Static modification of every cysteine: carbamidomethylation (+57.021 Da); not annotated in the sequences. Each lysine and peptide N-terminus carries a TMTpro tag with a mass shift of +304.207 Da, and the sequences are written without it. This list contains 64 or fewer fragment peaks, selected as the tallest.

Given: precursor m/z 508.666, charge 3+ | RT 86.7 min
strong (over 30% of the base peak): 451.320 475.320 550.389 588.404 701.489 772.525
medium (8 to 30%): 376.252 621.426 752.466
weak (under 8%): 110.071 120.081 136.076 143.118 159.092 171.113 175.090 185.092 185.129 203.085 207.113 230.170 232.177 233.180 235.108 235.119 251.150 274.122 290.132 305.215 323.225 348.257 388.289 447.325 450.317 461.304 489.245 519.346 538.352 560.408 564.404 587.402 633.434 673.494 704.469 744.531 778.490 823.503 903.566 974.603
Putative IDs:
#1 AVLLAMAVK (confidence 99%)
Formula: C58[13C]14H128N12[15N]4O16S | Calculated mass: 1522.9766 Da | Bond coverage: 8 of 8 | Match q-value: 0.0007 | Protein: RCG42703, isoform CRA_a (Psmg3, A6K1T8) | Location: 94-102 | Protein's organism: Rattus norvegicus | Precursor neutral mass: 1522.976 Da | Residues whose order the peaks leave open: none
Peak annotations: [(143.118, "internal AV-CO"), (171.113, "internal AV"), (175.090, "internal AM-CO"), (185.129, "internal LA"), (203.085, "internal AM"), (274.122, "internal AMA"), (305.215, "intact tag"), (348.257, "a(1)"), (376.252, "b(1)"), (447.325, "a(2)"), (451.320, "y(1)"), (475.320, "b(2)"), (550.389, "y(2)"), (560.408, "a(3)"), (588.404, "b(3)"), (621.426, "y(3)"), (673.494, "a(4)"), (701.489, "b(4)"), (744.531, "a(5)"), (752.466, "y(4)"), (772.525, "b(5)"), (823.503, "y(5)"), (903.566, "b(6)"), (974.603, "b(7)")]

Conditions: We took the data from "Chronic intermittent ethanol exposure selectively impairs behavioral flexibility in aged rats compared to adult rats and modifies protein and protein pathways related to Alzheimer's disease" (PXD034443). Species: Rattus norvegicus. Sample details: material: hippocampus; time: aged (70 weeks old at start); tmt mix: ethanol gavage and water gavage rats; fraction: 6. Enzyme: trypsin. Spectra from Q Exactive HF.